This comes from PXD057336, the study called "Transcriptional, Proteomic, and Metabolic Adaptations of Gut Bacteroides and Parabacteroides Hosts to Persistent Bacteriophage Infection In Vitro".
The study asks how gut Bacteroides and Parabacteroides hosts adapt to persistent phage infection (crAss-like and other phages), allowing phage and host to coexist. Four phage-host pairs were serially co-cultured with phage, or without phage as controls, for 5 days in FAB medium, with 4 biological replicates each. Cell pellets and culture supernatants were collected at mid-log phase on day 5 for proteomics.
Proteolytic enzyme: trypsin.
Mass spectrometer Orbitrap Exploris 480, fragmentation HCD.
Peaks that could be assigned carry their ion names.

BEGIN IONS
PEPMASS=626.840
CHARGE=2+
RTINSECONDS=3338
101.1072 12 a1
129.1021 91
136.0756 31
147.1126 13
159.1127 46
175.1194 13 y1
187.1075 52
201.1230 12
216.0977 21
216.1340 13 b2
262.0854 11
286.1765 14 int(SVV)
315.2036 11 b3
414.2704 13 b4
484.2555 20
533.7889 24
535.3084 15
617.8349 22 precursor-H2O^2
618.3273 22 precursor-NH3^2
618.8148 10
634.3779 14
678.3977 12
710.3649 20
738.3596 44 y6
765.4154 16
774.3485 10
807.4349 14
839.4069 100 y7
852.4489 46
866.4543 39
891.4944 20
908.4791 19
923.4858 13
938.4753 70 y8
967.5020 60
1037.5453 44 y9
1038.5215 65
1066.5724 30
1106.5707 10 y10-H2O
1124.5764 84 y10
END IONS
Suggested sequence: KSVVTGVEMFR
Confidence: more likely than not, 70%
Other possibilities: SVVTGVEMFRK (less likely, 25%)
Precursor neutral mass: 1251.665 Da